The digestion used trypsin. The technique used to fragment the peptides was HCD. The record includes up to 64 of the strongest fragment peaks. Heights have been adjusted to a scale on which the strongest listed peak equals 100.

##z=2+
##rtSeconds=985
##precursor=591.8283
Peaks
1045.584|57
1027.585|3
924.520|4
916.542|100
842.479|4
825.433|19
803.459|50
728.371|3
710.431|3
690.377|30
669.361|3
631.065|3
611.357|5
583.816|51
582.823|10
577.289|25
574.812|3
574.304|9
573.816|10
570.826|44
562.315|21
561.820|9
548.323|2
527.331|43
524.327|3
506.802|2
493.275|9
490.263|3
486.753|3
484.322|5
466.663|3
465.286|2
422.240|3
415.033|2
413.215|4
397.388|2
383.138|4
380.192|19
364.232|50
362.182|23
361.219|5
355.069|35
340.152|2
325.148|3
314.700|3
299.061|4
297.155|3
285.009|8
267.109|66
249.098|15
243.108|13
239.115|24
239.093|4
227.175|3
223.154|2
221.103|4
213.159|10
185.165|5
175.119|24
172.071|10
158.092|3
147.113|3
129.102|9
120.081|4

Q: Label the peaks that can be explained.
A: {"175.119": "y1+", "361.219": "y3+", "490.263": "y4+", "577.289": "y5+", "690.377": "y6+", "803.459": "y7+", "916.542": "y8+", "1045.584": "y9+", "267.109": "b2+", "380.192": "b3+", "493.275": "b4+", "158.092": "y1-NH3+", "1027.585": "y9-H2O+", "249.098": "b2-H2O+", "362.182": "b3-H2O+", "239.115": "a2+", "582.823": "p-H2O++", "227.175": "IL internal"}

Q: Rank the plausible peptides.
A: HEILLSQ[Deamidated]SVR
Est. probability: 0.99
Alternative assignments: none

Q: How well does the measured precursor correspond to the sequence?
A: Theoretical m/z = 591.8275, thus error = +1.4 ppm.

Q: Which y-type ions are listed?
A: y1, y3, y4, y5, y6, y7, y8 and y9.